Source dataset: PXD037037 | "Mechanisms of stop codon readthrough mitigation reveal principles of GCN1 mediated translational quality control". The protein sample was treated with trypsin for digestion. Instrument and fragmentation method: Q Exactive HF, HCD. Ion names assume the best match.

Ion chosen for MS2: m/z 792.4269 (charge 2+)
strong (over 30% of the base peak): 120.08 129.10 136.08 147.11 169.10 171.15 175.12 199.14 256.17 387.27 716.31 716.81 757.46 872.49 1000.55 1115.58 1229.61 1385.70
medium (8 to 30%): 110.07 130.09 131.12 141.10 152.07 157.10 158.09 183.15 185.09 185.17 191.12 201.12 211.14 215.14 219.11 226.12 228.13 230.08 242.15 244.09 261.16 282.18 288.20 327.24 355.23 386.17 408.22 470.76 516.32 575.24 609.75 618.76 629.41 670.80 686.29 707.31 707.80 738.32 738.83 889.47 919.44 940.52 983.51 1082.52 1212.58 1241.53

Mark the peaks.
y1 +R 175.12; y2 +L 288.20; y3 +V 387.27; y4 +E 516.32; y5 +L 629.41; y6 +Q 757.46; y7 +D 872.49; y8 +Q 1000.55; y9 +D 1115.58; y10 +N 1229.61; y12 +GV 1385.70; b2 +VV 199.14; b3 +G 256.17; b4 +V 355.23; y1-NH3 158.09; y8-NH3 983.51; y10-NH3 1212.58; a2 171.15; a4 327.24; int(VG-CO) 129.10; int(VG) 157.10; int(ND) 230.08; int(QL) 242.15; int(DQ) 244.09; int(GVND) 386.17

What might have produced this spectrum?
VVGVNDQDQLEVLR (99%)

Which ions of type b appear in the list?
b2, b3 and b4.